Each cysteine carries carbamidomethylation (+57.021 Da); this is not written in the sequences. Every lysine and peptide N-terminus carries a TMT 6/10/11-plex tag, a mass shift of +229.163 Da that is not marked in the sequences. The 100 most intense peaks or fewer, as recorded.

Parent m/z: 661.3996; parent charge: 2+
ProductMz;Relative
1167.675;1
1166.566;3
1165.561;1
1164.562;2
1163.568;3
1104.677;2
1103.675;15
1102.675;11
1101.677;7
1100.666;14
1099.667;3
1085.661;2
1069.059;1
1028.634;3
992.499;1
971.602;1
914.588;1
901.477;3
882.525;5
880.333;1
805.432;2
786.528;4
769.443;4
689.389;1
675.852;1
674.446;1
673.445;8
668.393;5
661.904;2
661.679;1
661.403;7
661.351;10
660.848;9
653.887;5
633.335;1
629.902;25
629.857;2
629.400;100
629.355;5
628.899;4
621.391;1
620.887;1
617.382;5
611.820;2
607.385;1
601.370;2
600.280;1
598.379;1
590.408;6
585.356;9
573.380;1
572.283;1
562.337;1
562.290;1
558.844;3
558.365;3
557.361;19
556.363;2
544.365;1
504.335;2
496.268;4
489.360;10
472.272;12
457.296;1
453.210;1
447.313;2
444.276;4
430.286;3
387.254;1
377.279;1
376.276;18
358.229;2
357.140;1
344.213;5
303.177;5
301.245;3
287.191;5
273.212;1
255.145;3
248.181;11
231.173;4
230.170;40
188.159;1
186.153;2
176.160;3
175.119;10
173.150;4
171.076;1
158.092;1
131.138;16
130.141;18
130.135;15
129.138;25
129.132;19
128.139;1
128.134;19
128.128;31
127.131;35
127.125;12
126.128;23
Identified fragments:
  629.400 p-CH4SO 2+
  230.170 tag ion
  127.131 reporter
  128.128 reporter
  129.138 reporter
  629.902 p-CH4SO 2+ isotope
  126.128 reporter
  129.132 reporter
  557.361 a4
  128.134 reporter
  376.276 y1
  130.141 reporter
  131.138 reporter
  130.135 reporter
  472.272 b3
  127.125 reporter
  489.360 y2
  585.356 b4
  673.445 y4-CH4SO
  661.403 p 2+
  590.408 y3
  668.393 b5-CH4SO
  287.191 b1
  882.525 b7-CH4SO
  344.213 b2
  444.276 a3
  769.443 b6-CH4SO
  231.173 tag ion isotope
  786.528 y5-CH4SO
  558.365 a4 isotope
  661.904 p 2+ isotope
  971.602 y7-CH4SO
  128.139 reporter
  674.446 y4-CH4SO isotope
  573.380 y3-NH3
  377.279 y1 isotope
  914.588 y6-CH4SO
Best match: GGQIM(ox)TLK - 99%
Theoretical neutral mass: 1320.7841 Da
Precursor mass error: +0.4 ppm
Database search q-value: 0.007
Organism: Homo sapiens
Order not fixed by the main ion series: none

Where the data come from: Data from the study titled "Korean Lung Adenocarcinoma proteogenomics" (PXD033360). Sample: Homo sapiens. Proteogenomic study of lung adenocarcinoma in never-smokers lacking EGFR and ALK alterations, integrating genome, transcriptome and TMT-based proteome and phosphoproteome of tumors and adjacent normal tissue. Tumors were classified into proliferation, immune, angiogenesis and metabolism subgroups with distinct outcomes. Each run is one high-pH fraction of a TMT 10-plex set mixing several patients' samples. Experimental condition: material: lung tissue; clinical group: never-smoker lung adenocarcinoma without EGFR or ALK alteration; extract: tryptic peptides, high-pH reversed-phase fraction, global proteome; fraction: 18. Protease for the digest: trypsin. MS2 spectra: HCD, acquired on Q Exactive.